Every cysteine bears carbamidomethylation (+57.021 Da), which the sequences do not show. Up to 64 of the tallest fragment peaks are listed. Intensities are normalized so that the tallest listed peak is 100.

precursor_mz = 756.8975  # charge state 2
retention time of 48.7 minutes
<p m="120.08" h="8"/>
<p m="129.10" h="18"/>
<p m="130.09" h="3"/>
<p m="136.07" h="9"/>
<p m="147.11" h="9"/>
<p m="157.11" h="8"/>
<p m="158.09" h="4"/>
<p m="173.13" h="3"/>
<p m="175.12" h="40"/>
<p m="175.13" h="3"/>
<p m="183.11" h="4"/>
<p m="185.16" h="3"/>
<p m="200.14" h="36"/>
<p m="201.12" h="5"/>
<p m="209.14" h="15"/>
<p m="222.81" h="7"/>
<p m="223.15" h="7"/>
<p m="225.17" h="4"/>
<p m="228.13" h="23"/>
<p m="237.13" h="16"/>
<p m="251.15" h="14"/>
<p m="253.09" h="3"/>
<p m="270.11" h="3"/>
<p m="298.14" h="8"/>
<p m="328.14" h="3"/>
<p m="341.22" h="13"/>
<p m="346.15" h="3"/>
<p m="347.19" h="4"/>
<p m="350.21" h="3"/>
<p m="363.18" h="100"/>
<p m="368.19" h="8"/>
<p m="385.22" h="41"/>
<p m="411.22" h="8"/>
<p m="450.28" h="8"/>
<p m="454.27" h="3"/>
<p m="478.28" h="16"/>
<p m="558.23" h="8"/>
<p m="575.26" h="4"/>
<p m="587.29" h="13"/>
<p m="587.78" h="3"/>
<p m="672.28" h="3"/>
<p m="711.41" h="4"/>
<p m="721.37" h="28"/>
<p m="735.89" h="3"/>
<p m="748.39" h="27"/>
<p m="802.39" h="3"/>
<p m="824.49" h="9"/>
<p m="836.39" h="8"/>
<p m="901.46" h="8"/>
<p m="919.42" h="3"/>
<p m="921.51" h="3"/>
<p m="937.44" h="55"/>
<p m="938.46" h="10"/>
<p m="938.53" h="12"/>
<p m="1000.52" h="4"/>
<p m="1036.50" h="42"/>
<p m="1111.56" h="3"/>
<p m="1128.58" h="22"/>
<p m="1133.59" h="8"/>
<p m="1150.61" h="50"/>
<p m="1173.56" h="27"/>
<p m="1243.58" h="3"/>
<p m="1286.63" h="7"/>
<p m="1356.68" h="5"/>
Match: RLDQVVLNPDGMR
Reliability: almost certain
Mods: none
Elemental formula: C63H109N21O20S
Monoisotopic mass: 1511.7878 Da
Share of listed intensity explained: 45%
Protein: Zinc finger FYVE domain-containing protein 26 (Zfyve26, Q5DU37)
Residues: 1000-1012
Species: Mus musculus
Labelled peaks:
* 157.11 = y1-H2O
* 158.09 = y1-NH3
* 175.12 = y1
* 270.11 = internal-PDG
* 346.15 = y3-NH3
* 363.18 = y3
* 368.19 = b3-NH3
* 385.22 = b3
* 558.23 = y5-NH3
* 575.26 = y5
* 672.28 = y6-NH3
* 711.41 = b6
* 748.39 = parent-NH3++
* 802.39 = y7
* 824.49 = b7
* 901.46 = y8
* 921.51 = b8-NH3
* 938.53 = b8
* 1000.52 = y9
* 1111.56 = y10-NH3
* 1128.58 = y10
* 1133.59 = b10-NH3
* 1150.61 = b10
* 1356.68 = y12
Looks chimeric with: NLLHVTDTGVGMTR, charge 2, m/z 757.39; its peaks: b2 228.13, b3 341.22, y7 721.37, y8 836.39, y9 937.44, y10 1036.50, y11 1173.56

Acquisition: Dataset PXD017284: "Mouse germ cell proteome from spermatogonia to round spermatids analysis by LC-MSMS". Sample: Mus musculus. Sample details: material: male germ cells; fraction: fraction 3. The proteins had been digested by trypsin. Data were collected with HCD fragmentation on Q Exactive HF.